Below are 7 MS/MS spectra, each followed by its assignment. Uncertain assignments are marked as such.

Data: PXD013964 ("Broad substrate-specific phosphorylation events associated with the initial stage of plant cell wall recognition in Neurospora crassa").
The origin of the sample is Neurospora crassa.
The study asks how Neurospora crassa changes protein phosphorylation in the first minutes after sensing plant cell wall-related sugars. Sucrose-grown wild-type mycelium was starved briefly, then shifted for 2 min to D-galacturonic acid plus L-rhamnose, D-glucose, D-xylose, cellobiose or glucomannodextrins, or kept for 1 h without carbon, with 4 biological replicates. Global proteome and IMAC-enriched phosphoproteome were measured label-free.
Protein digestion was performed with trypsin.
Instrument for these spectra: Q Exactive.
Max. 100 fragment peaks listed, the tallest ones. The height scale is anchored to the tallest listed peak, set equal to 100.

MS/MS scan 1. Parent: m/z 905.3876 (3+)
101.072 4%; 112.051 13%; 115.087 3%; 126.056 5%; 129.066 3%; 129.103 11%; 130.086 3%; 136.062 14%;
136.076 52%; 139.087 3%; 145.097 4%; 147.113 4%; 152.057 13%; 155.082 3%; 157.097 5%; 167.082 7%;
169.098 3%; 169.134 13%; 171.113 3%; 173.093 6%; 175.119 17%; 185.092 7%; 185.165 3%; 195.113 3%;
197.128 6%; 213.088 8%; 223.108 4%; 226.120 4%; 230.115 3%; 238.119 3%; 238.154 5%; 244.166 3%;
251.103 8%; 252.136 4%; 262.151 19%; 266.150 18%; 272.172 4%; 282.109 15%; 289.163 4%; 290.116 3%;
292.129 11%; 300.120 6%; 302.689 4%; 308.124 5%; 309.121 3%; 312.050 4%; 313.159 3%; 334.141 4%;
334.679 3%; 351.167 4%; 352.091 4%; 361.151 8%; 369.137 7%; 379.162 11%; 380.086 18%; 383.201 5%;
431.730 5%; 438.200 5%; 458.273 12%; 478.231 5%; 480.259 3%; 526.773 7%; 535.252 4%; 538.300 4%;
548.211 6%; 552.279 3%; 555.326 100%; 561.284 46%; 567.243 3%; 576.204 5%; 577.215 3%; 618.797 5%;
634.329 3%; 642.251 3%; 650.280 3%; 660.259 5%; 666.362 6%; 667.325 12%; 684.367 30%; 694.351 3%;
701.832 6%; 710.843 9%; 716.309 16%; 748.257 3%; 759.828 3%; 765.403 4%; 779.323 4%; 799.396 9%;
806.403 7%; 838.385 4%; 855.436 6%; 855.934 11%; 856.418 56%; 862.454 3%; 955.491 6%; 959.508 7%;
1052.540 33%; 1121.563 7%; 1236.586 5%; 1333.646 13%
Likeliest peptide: TAT(+79.97)PNTPASTSNMAS(+79.97)YPPPPPNGAGR
ID confidence: 0.20
Other candidates: TATPNT(+79.97)PASTSNMAS(+79.97)YPPPPPNGAGR, probability 0.15; TAT(+79.97)PNT(+79.97)PASTSNMASYPPPPPNGAGR, probability 0.05
Observed mass: 2713.141 Da
Peaks accounted for, taking the likeliest candidate: y1 (175.119); y7²⁺ (334.679); y8 (765.403); y8²⁺ (383.201); y9 (862.454); y9²⁺ (431.730); y10 (959.508); y10²⁺ (480.259); b2 (173.093); b2-H2O (155.082); a2 (145.097); Imm-Y (136.076)

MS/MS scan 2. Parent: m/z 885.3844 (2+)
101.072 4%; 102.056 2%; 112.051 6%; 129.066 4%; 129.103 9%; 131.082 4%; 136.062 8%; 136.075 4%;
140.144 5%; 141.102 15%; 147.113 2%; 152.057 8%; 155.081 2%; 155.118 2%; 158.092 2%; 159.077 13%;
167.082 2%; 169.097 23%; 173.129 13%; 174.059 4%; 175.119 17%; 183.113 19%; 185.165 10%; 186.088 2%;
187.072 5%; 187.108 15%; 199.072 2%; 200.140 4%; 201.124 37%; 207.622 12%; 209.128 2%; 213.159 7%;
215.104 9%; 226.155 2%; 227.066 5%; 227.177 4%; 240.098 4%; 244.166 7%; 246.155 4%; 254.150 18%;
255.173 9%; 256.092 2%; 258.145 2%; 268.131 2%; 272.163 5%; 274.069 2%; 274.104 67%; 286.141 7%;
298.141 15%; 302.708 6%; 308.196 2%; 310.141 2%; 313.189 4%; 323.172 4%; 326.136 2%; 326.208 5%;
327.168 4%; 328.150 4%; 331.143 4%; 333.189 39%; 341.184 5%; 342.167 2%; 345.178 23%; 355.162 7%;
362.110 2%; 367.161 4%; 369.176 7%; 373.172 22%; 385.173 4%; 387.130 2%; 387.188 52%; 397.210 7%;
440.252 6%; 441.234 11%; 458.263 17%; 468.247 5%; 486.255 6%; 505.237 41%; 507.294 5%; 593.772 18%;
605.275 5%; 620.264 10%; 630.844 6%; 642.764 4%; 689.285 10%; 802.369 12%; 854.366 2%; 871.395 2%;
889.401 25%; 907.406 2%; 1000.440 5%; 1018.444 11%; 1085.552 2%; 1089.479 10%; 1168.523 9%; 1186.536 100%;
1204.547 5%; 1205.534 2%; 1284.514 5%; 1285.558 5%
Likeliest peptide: LSADVPAESLS(+79.97)DGDSAR
ID confidence: 0.95
Other candidates: LSADVPAES(+79.97)LSDGDSAR, probability 0.05
Modified residues: phosphorylation on S11; Formula: C68H113N20O33P; Backbone bonds with an ion: 9 of 16; Observed mass: 1768.754 Da; Stretches of unproven order: L1-S2, P6-S11, G13-D14
Peaks accounted for, taking the likeliest candidate: y1 (175.119); y2 (246.155); y3 (333.189); y5 (505.237); y6 (620.264); y12 (1284.514); y12²⁺ (642.764); b2 (201.124); b3 (272.163); b4 (387.188); b5 (486.255); y1-NH3 (158.092); y7-H3PO4 (689.285); y8-H3PO4 (802.369); y9-H3PO4 (889.401); y10-H3PO4 (1018.444); y11-H3PO4 (1089.479); y12-H3PO4 (1186.536); y12-H3PO4²⁺ (593.772); b2-H2O (183.113); b3-H2O (254.150); b4-H2O (369.176); b5-H2O (468.247); a2 (173.129); a3 (244.166); a5 (458.263); int(SA-CO) (131.082); int(PA-CO) (141.102); int(SA) (159.077); int(PA) (169.097); int(AD) (187.072); int(DV-CO) (187.108); int(DV) (215.104); int(SAD-H2O) (256.092); int(SAD) (274.104); int(ADV) (286.141); int(PAE) (298.141); int(SADV) (373.172); int(PAES) (385.173); int(VPAE) (397.210); Imm-E (102.056)

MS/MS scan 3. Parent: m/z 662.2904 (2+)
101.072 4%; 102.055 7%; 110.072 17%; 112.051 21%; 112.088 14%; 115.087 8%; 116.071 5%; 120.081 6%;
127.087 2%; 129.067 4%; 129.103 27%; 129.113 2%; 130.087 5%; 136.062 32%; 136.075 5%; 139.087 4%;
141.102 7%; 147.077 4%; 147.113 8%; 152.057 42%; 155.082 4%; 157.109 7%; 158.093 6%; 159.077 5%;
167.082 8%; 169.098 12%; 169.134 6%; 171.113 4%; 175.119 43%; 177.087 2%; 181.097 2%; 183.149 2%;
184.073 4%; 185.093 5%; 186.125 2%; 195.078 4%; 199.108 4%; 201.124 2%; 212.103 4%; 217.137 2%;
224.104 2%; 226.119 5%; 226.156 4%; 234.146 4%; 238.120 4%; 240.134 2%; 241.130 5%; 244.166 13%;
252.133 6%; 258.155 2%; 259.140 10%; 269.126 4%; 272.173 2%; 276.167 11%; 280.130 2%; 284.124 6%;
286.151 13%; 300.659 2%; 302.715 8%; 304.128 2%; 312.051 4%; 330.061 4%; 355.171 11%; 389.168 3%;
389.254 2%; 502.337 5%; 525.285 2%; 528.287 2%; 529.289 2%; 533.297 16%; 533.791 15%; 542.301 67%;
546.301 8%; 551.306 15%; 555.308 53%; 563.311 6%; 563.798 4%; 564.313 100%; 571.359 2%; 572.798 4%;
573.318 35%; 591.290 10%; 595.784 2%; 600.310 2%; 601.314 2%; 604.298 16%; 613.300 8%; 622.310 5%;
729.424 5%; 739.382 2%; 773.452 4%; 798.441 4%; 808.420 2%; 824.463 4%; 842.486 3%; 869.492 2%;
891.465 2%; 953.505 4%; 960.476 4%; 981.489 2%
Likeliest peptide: RES(+79.97)TTS(+79.97)LITR
ID confidence: 0.75
Other candidates: RES(+79.97)TT(+79.97)SLITR, probability 0.10; RES(+79.97)T(+79.97)TSLITR, probability 0.05
Observed mass: 1322.566 Da
Peaks accounted for, taking the likeliest candidate: y1 (175.119); y2 (276.167); y3 (389.254); y4 (502.337); b2 (286.151); y1-H2O (157.109); y1-NH3 (158.093); y2-NH3 (259.140); y5-H3PO4 (571.359); y7-H3PO4 (773.452); b2-NH3 (269.126); b3-H3PO4 (355.171); a1 (129.113); a2 (258.155); prec-H3PO4²⁺ (613.300); Imm-E (102.055); Imm-R-NH3 (112.088)

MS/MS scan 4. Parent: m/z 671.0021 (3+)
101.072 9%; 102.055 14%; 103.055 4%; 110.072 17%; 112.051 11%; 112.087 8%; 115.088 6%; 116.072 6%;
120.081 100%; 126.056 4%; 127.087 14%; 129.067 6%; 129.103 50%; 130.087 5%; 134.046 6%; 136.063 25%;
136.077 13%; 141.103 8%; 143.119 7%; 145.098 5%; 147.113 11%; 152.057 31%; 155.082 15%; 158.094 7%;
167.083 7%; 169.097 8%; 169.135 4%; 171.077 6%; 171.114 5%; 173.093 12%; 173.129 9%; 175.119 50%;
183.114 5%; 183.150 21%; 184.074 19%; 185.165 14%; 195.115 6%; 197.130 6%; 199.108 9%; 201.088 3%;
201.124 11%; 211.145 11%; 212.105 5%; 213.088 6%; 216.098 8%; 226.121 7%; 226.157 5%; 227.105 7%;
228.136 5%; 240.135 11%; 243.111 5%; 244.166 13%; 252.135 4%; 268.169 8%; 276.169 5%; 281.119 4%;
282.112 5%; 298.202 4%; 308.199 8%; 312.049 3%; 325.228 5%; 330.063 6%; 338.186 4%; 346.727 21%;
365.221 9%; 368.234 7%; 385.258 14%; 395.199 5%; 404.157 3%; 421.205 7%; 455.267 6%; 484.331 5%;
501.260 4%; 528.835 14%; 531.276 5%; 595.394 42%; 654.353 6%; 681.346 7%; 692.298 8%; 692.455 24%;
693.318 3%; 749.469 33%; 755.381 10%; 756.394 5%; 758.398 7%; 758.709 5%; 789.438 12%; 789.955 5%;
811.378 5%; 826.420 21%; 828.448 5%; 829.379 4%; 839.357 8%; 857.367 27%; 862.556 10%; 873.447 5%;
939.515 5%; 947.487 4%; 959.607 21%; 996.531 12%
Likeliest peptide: EGEIS(+79.97)PDFPPLGPPLPLR
ID confidence: 0.90
Modified residues: phosphorylation on S5; Formula: C90H140N21O29P; Backbone bonds with an ion: 8 of 17; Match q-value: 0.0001; Observed mass: 2009.984 Da; Stretches of unproven order: E1-F8, P14-L15, P16-L17
Peaks accounted for: y1 (175.119); y3 (385.258); y5 (595.394); y5²⁺ (298.202); y6 (692.455); y6²⁺ (346.727); y7 (749.469); y8 (862.556); y9 (959.607); y10²⁺ (528.835); y1-NH3 (158.094); y3-NH3 (368.234); b8-H3PO4 (857.367); a1 (102.055); int(GPP) (252.135); int(PLG) (268.169); int(PPL) (308.199); int(PPLG) (365.221); int(FPPL) (455.267); Imm-R-NH3 (112.087); Imm-F (120.081)

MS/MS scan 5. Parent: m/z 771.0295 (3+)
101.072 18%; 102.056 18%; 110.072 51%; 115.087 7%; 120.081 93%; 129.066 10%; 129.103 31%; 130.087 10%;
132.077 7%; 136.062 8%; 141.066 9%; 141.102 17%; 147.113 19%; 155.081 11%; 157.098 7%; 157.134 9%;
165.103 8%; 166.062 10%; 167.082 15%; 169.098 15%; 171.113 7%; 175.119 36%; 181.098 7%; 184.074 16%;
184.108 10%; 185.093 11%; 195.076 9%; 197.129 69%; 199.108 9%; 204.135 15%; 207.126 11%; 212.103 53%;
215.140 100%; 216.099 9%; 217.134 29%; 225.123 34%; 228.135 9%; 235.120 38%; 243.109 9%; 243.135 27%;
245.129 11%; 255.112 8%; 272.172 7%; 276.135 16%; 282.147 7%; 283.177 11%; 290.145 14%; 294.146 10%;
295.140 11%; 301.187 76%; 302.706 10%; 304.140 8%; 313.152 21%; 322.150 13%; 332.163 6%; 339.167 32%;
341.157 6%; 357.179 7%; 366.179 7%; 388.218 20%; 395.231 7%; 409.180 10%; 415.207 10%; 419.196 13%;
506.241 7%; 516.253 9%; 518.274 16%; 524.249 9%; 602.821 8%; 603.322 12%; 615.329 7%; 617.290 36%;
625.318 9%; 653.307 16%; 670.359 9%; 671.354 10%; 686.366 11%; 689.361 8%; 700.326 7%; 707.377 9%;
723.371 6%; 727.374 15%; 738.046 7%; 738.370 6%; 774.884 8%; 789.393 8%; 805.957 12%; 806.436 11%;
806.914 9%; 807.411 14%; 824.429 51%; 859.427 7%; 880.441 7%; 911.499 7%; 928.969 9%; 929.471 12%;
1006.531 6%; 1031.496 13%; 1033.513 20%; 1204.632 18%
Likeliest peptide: ELNPFSSPHPTLS(+79.97)PPNQSPGK
ID confidence: 0.95
Other candidates: ELNPFSSPHPT(+79.97)LSPPNQSPGK, probability 0.05
Modified residues: phosphorylation on S13; Formula: C99H152N27O35P; Backbone bonds with an ion: 8 of 20; Observed mass: 2310.067 Da; Stretches of unproven order: E1-L2, P4-S13, P15-Q17
Peaks accounted for, taking the likeliest candidate: y1 (147.113); y2 (204.135); y3 (301.187); y4 (388.218); y7 (727.374); y8 (824.429); b2 (243.135); b3 (357.179); y1-H2O (129.103); y1-NH3 (130.087); y3-H2O (283.177); y8-NH3 (807.411); y10-H3PO4 (1006.531); y12-H3PO4 (1204.632); y12-H3PO4²⁺ (602.821); y13-H3PO4²⁺ (671.354); y16-H3PO4²⁺ (806.914); y17-H3PO4²⁺ (880.441); y18-H3PO4²⁺ (928.969); b2-H2O (225.123); b3-H2O (339.167); a1 (102.056); a2 (215.140); prec-H3PO4³⁺ (738.370); int(QSP-H2O) (295.140); int(SPH-H2O) (304.140); int(QSP) (313.152); int(SPH) (322.150); int(PFS) (332.163); int(PFSS) (419.196); int(PPNQS) (524.249); int(PFSSPH) (653.307); Imm-Q (101.072); Imm-H (110.072); Imm-F (120.081); y18-H3PO4²⁺+i (929.471)

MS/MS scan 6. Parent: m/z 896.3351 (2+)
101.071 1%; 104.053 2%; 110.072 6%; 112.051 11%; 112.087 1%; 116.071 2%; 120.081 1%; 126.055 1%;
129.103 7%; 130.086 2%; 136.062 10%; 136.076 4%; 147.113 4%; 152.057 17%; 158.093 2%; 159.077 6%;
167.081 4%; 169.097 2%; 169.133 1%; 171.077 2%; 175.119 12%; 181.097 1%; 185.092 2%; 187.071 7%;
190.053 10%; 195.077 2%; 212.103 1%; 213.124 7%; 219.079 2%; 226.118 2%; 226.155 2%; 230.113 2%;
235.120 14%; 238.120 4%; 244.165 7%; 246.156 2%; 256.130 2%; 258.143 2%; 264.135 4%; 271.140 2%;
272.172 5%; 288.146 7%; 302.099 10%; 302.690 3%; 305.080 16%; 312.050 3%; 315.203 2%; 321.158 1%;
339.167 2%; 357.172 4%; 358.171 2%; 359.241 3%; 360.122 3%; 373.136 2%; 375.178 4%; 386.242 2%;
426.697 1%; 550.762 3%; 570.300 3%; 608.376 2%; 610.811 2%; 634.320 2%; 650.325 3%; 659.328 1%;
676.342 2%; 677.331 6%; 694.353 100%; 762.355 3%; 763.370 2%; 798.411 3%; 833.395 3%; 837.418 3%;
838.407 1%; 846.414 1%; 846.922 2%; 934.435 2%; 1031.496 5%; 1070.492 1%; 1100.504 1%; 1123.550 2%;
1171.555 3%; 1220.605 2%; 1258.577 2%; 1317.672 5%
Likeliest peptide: (+42.01)-M(+15.99)DMSAS(+79.97)PTAC(+57.02)QDLAR
ID confidence: 0.90
Modified residues: acetylation on the N-terminus, oxidation on M1, phosphorylation on S6 and carbamidomethylation on C10; Formula: C66H111N20O30PS3; Backbone bonds with an ion: 9 of 14; Observed mass: 1790.656 Da; Stretches of unproven order: M3-S6, C10-D12
Peaks accounted for: y1 (175.119); y2 (246.156); y3 (359.241); y6 (762.355); y7 (833.395); y8 (934.435); y9 (1031.496); b1 (190.053); b2 (305.080); y1-NH3 (158.093); y10-H3PO4 (1100.504); y10-H3PO4²⁺ (550.762); y11-H3PO4 (1171.555); y12-H3PO4 (1258.577); Imm-Q (101.071); Imm-M (104.053); Imm-R-NH3 (112.087)

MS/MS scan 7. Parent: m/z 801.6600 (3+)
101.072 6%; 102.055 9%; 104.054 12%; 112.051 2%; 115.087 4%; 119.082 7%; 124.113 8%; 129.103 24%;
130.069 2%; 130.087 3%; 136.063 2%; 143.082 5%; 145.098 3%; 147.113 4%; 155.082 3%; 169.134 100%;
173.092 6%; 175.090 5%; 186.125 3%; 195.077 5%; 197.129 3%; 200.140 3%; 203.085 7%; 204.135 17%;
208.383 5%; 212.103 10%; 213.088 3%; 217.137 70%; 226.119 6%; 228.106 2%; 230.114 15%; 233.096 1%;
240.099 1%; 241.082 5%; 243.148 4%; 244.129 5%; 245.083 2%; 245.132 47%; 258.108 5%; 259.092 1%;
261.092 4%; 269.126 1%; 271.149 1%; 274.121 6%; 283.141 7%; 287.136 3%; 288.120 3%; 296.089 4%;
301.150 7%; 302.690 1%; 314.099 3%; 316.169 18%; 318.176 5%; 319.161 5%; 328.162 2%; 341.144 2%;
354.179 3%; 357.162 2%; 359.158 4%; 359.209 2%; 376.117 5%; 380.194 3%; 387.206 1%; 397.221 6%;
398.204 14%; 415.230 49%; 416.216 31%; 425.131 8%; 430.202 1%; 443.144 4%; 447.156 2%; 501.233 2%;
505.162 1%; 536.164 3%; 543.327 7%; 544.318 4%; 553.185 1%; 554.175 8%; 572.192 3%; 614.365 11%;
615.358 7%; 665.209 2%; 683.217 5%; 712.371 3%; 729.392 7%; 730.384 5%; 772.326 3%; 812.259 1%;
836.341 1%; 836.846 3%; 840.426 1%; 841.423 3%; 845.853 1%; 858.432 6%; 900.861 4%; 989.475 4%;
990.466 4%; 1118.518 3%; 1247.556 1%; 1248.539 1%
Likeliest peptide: LMAATQEES(+79.97)DEEMEDAKPNGK
ID confidence: 0.70
Other candidates: LMAAT(+79.97)QEESDEEMEDAKPNGK, probability 0.25
Observed mass: 2401.958 Da
Peaks accounted for, taking the likeliest candidate: y1 (147.113); y2 (204.135); y3 (318.176); y4 (415.230); y5 (543.327); y6 (614.365); y7 (729.392); y8 (858.432); y9 (989.475); y10 (1118.518); y11 (1247.556); b2 (245.132); b3 (316.169); b4 (387.206); y1-H2O (129.103); y1-NH3 (130.087); y2-H2O (186.125); y3-NH3 (301.150); y4-H2O (397.221); y4-NH3 (398.204); y7-NH3 (712.371); y8-H2O (840.426); a2 (217.137); a4 (359.209); int(AAT-H2O) (226.119); int(AAT) (244.129); int(PNG) (269.126); int(MAA) (274.121); int(TQE-H2O) (341.144); int(TQE) (359.158); int(MED) (376.117); int(MEDA) (447.156); int(DEEM) (505.162); Imm-Q (101.072); Imm-E (102.055); Imm-M (104.054)